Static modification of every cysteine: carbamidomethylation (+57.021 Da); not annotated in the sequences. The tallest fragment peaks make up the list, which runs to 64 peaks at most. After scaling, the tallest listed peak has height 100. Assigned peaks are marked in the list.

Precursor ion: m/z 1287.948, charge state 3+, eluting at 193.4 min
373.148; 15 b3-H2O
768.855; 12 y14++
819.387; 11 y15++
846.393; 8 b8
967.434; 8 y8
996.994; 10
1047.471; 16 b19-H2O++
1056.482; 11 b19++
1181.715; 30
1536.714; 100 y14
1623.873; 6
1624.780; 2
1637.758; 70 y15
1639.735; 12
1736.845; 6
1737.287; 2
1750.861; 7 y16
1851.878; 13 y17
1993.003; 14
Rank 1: QFDPLTGSPLTHEACDQLTITPNSGTLTAEQFDEK, 60%

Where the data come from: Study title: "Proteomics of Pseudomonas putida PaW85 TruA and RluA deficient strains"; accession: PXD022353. Species of origin: Pseudomonas putida KT2440. Sample details: strain: PaW85 (KT2440 isogenic); material: whole cells; genotype: wild type; medium: M9 glucose + casamino acids; time: mid-log phase. Proteolysis: trypsin. Data were collected on LTQ Orbitrap XL.